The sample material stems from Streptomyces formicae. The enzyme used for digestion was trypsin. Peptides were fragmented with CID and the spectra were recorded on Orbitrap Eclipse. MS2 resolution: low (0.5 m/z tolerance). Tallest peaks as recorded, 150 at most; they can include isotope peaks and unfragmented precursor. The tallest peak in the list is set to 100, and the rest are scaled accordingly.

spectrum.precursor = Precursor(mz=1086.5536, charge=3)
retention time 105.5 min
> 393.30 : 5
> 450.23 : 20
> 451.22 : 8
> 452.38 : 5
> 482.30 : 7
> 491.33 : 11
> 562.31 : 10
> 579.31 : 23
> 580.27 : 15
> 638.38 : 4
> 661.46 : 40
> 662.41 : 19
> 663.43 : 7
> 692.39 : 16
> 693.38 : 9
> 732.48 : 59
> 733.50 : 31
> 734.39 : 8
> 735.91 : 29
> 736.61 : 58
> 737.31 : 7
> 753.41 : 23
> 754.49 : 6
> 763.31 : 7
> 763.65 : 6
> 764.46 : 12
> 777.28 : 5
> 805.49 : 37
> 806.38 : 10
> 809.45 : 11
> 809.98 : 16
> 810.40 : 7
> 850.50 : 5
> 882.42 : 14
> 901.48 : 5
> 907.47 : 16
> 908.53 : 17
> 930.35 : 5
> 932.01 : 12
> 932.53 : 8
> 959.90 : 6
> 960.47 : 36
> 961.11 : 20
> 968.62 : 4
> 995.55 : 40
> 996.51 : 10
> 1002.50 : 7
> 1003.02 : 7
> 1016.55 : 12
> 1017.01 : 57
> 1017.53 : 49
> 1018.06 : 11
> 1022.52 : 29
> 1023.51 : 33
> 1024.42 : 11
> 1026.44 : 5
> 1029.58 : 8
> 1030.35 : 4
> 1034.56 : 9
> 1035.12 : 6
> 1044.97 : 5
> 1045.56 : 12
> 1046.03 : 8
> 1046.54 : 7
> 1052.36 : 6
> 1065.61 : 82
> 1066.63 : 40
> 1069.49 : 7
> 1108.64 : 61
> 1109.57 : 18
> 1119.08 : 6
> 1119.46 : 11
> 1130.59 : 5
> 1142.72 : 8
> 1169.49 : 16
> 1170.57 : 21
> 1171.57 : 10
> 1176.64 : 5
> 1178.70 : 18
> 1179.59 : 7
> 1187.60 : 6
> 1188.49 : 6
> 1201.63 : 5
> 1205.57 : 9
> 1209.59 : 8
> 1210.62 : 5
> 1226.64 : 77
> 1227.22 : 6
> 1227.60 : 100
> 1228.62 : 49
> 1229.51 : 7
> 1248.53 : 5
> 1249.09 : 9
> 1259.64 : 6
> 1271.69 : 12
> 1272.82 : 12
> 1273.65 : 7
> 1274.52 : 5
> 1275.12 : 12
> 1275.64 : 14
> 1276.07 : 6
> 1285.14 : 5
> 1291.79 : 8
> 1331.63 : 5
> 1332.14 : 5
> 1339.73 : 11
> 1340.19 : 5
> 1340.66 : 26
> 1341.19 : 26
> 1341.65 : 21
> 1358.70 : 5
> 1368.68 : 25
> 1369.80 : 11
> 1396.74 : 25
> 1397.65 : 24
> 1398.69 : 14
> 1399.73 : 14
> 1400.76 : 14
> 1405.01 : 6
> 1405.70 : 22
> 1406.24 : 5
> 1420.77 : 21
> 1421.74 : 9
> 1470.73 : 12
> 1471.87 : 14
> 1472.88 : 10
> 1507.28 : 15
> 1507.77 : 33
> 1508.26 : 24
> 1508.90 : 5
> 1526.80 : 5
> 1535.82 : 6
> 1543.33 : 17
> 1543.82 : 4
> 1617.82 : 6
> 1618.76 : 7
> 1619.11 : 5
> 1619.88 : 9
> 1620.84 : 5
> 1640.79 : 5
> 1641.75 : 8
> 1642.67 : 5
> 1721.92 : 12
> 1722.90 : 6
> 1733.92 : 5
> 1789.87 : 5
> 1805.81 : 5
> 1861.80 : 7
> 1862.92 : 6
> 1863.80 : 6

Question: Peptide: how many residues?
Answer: It has 29 residues.

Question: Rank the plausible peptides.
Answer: [+304.2071]-SVAVAPAELEQAFDEGIGFDGSAIEGFAR (prob. 0.90)

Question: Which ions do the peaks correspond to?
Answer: 393.30: y3, 450.23: y4, 451.22: y4 iso1, 491.33: b2, 562.31: b3 or y5-17, 579.31: y5, 661.46: b4, 662.41: b4 iso1, 692.39: y6, 693.38: y6 iso1, 732.48: b5, 733.50: b5 iso1, 850.50: y8, 907.47: y9, 960.47: b16(2+), 1017.01: b17(2+), 1022.52: y10, 1029.58: b8, 1142.72: b9, 1169.49: y11, 1209.59: y12-17, 1210.62: y12-17 iso1, 1226.64: y12, 1271.69: b10, 1272.82: b10 iso1, 1339.73: y13, 1396.74: y14, 1397.65: y14 iso1, 1399.73: b11, 1400.76: b11 iso1, 1470.73: b12, 1617.82: b13, 1640.79: y16